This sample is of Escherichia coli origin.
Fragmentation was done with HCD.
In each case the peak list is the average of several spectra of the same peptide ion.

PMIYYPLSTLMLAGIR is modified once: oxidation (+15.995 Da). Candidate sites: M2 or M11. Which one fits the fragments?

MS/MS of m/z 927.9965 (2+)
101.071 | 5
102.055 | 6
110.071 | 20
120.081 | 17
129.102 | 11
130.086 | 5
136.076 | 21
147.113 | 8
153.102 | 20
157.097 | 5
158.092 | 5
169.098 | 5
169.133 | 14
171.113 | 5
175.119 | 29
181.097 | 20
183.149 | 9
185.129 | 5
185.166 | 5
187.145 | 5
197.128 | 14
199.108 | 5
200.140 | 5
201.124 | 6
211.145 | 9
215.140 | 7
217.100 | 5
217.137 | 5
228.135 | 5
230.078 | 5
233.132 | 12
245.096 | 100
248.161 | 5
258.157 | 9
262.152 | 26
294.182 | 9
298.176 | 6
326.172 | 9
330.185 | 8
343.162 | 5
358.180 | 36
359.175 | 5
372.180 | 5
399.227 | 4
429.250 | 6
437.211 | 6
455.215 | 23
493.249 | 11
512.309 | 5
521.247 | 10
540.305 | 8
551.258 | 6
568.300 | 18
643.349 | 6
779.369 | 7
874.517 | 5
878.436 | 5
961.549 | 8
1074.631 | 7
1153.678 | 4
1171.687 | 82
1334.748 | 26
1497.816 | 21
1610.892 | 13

There is a fit between b2 at 245.096, b3 at 358.180 and y11 at 1171.687 and M2, and none between b2 at 245.096, b3 at 358.180 and y11 at 1171.687 and M11. Position of the modification: M2. Written out: PM[+15.9949]IYYPLSTLMLAGIR.

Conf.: 0.99
Fragment annotation: 175.119 y1, 874.517 y8, 961.549 y9, 1074.631 y10, 1171.687 y11, 1334.748 y12, 1497.816 y13, 1610.892 y14, 245.096 b2, 358.180 b3, 521.247 b4, 158.092 y1-NH3, 429.250 y8-NH3^2, 1153.678 y11-H2O, 181.097 b2-CH4SO, 294.182 b3-CH4SO, 217.100 a2, 330.185 a3, 493.249 a4, 171.113 internal GI, 183.149 internal PL-CO, 185.129 internal LA, 187.145 internal TL-CO, 197.128 internal TL-H2O, 201.124 internal LS, 211.145 internal PL, 215.140 internal TL, 298.176 internal PLS, 399.227 internal PLST, 512.309 internal PLSTL, 643.349 internal PLSTLM, 136.076 Imm-Y